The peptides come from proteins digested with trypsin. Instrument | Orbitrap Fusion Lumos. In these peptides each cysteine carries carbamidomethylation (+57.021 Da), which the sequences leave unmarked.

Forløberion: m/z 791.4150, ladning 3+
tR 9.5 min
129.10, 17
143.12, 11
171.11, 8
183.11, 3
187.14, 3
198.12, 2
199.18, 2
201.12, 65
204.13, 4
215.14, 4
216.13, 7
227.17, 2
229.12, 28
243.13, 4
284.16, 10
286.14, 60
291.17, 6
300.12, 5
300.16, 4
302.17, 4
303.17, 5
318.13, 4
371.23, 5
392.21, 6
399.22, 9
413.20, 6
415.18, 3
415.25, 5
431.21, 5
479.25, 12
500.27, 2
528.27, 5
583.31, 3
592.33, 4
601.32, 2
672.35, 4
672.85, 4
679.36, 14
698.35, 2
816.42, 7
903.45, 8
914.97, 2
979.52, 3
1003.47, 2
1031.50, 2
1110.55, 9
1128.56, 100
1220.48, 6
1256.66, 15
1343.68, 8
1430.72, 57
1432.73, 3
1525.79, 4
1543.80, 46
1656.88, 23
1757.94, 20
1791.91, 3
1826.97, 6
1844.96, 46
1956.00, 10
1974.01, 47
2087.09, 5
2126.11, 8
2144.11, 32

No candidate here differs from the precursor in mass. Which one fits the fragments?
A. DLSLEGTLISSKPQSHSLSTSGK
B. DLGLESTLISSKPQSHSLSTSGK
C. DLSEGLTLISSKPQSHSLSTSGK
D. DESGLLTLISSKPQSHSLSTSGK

Answer B: DLGLESTLISSKPQSHSLSTSGK.

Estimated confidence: 99%
Peak identities: 204.13 = y2; 291.17 = y3; 392.21 = y4; 479.25 = y5; 592.33 = y6; 679.36 = y7; 816.42 = y8; 903.45 = y9; 1031.50 = y10; 1128.56 = y11; 1256.66 = y12; 1343.68 = y13; 672.35 = y13^2+; 1430.72 = y14; 1543.80 = y15; 1656.88 = y16; 1757.94 = y17; 1844.96 = y18; 1974.01 = y19; 2087.09 = y20; 2144.11 = y21; 229.12 = b2; 286.14 = b3; 399.22 = b4; 528.27 = b5; 129.10 = y1-H2O; 1110.55 = y11-H2O; 1525.79 = y15-H2O; 1826.97 = y18-H2O; 1956.00 = y19-H2O; 2126.11 = y21-H2O; 201.12 = a2; 371.23 = a4; 500.27 = a5; 143.12 = LG-CO internal; 171.11 = LG internal; 187.14 = TL-CO internal; 198.12 = SK-H2O internal; 199.18 = LI-CO internal; 215.14 = TL internal; 216.13 = SK internal; 227.17 = LI internal; 243.13 = LE internal; 284.16 = STL-H2O internal; 300.12 = EST-H2O internal; 300.16 = GLE internal; 302.17 = STL internal; 303.17 = SSK internal; 318.13 = EST internal; 415.25 = STLI internal; 431.21 = LEST internal